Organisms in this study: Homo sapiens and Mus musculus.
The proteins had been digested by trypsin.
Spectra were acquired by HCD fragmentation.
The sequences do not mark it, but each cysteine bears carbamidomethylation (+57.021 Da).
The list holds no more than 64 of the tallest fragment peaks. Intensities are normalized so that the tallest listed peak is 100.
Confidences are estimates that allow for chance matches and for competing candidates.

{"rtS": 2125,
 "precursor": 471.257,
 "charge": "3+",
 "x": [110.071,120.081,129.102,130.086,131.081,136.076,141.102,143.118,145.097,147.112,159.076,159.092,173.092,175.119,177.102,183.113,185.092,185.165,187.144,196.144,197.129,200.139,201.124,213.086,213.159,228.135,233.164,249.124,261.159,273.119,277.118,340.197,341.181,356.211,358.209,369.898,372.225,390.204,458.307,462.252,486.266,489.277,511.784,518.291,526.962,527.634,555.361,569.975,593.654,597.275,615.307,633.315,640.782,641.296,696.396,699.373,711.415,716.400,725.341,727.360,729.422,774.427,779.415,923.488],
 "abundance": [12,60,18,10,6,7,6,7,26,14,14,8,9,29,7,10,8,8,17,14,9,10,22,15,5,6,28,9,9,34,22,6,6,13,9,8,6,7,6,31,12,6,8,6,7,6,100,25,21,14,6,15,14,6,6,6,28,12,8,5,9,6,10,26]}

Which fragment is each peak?
y1	147.112
y3	372.225
y6	711.415
y6^2	356.211
y8	923.488
y8^2	462.252
y9^2	511.784
b2	261.159
b3	390.204
y1-H2O	129.102
y1-NH3	130.086
a2	233.164
internal-PNK	340.197
immonium F	120.081

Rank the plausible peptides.
LFEVPDPNKPQK
Probability correct: 0.99

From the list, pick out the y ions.
y1, y3, y6, y8 and y9.

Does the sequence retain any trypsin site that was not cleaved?
No missed sites.

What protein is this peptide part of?
IQ motif and SEC7 domain-containing protein 1 (IQSEC1, Q6DN90, Homo sapiens), residues 759 to 770 (other genes whose proteins hold it: 1).

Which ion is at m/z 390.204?
The ion b3 gives the peak at m/z 390.204; it corresponds to the first 3 residues (LFE), charge 1+.